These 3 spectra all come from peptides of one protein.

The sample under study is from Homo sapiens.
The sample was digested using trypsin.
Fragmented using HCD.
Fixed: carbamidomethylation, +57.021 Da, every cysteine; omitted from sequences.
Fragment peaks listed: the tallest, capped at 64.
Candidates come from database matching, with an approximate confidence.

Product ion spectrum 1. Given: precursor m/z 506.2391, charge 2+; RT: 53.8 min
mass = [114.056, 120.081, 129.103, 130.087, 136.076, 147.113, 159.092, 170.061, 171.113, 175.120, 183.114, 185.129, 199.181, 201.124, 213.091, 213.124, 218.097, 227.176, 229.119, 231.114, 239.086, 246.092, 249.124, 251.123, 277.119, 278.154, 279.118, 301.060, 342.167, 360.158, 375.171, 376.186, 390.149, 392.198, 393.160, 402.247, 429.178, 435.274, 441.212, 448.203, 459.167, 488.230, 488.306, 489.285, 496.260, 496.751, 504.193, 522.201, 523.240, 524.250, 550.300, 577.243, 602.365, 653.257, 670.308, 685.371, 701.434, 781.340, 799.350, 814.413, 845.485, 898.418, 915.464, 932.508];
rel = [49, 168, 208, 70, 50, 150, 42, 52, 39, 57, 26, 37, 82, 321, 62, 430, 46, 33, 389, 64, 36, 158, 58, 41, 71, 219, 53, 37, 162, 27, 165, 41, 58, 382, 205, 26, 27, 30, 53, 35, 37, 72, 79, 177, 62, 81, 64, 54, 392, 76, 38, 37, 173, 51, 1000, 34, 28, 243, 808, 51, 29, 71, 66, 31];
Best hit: [Acetyl]-AVEFMNMK
Estimated confidence: confident
Other contenders: none found
Interpreted peaks: 114.056 b(1) | 120.081 imm. F | 129.103 y(1)-18 | 130.087 y(1)-17 | 147.113 y(1) | 185.129 a(2) | 201.124 VE-28 internal | 213.124 b(2) | 218.097 MN-28 internal | 229.119 VE internal | 246.092 MN internal | 249.124 EF-28 internal | 251.123 FM-28 internal | 277.119 EF internal | 278.154 y(2) | 279.118 FM internal | 342.167 b(3) | 375.171 y(3)-17 | 376.186 VEF internal | 392.198 y(3) | 393.160 FMN internal | 522.201 EFMN internal | 523.240 y(4) | 670.308 y(5) | 781.340 y(6)-18 | 799.350 y(6) | 898.418 y(7)
Probably co-isolated: ILPDFSGSVISNIR, 3+, precursor 506.62. Ions: 175.120 y(1) | 227.176 b(2) | 402.247 y(3) | 602.365 y(5) | 701.434 y(6) | 845.485 y(8)

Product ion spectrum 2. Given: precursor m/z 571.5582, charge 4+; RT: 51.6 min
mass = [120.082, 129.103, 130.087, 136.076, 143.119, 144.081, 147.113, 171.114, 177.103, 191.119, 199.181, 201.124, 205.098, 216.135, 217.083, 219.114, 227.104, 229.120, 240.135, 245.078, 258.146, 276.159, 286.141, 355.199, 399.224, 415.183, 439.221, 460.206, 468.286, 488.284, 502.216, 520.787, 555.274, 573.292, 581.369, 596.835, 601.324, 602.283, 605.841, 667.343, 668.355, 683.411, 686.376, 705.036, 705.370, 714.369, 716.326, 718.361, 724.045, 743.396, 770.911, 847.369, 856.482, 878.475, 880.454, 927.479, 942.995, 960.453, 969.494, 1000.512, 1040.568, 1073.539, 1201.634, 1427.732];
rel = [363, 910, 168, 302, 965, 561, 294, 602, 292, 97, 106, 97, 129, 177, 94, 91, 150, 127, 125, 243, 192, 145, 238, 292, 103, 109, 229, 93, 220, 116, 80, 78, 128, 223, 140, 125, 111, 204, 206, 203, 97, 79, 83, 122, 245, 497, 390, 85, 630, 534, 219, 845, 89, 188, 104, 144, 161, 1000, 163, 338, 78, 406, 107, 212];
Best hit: LGLDESKLPEKIIMNYYEK
Estimated confidence: confident
Other contenders: none found
Interpreted peaks: 129.103 y(1)-18 | 130.087 y(1)-17 | 136.076 imm. Y | 143.119 a(2) | 147.113 y(1) | 171.114 b(2) | 201.124 LD-28 internal | 216.135 SK internal | 217.083 ES internal | 227.104 PE internal | 229.120 LD internal | 245.078 DE internal | 258.146 y(2)-18 | 276.159 y(2) | 286.141 GLD internal | 355.199 PEK internal | 399.224 b(4) | 415.183 y(6)-18^2+ | 439.221 y(3) | 460.206 DESK internal | 468.286 KLPE internal | 581.369 PEKII internal | 596.835 b(11)-18^2+ | 601.324 y(9)^2+ | 602.283 y(4) | 605.841 b(11)^2+ | 667.343 y(16)^3+ | 705.036 y(17)^3+ | 705.370 y(11)-18^2+ | 714.369 y(11)^2+ | 716.326 y(5) | 724.045 y(18)^3+ | 743.396 b(7) | 770.911 y(12)^2+ | 847.369 y(6) | 856.482 b(8) | 878.475 y(14)^2+ | 942.995 y(15)^2+ | 960.453 y(7) | 1000.512 y(16)^2+ | 1073.539 y(8) | 1201.634 y(9) | 1427.732 y(11)

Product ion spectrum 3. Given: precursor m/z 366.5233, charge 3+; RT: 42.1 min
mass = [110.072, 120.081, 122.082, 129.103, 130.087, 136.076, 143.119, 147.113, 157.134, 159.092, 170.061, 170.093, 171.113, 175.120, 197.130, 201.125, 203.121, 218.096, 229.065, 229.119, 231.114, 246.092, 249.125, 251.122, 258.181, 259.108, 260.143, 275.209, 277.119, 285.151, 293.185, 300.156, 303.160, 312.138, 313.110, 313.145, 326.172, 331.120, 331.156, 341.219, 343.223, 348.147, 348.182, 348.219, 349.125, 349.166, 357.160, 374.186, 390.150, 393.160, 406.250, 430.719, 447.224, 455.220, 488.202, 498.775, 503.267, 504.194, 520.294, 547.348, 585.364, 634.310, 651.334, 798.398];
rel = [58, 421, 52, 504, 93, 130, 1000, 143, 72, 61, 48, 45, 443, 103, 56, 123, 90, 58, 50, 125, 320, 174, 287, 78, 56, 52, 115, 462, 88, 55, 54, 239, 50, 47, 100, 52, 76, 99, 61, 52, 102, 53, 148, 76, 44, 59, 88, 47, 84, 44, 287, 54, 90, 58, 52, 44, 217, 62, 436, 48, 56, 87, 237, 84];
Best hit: AVEFMNMKK
Estimated confidence: confident
Other contenders: none found
Interpreted peaks: 120.081 imm. F | 129.103 y(1)-18 | 130.087 y(1)-17 | 143.119 a(2) | 147.113 y(1) | 171.113 b(2) | 201.125 VE-28 internal | 218.096 MN-28 internal | 229.119 VE internal | 246.092 MN internal | 249.125 EF-28 internal | 258.181 y(2)-17 | 259.108 EF-18 internal | 260.143 MK internal | 275.209 y(2) | 277.119 EF internal | 300.156 b(3) | 326.172 y(5)^2+ | 374.186 NMK internal | 393.160 FMN internal | 406.250 y(3) | 447.224 b(4) | 455.220 y(7)-18^2+ | 503.267 y(4)-17 | 520.294 y(4) | 634.310 y(5)-17 | 651.334 y(5) | 798.398 y(6)

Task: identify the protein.
Probable methyltransferase-like protein 25 (METTL25, Q8N6Q8).

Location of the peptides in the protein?
AVEFMNMK (147-154), AVEFMNMKK (147-155), LGLDESKLPEKIIMNYYEK (518-536).

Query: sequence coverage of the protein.
5% of the protein: 28 of 603 residues.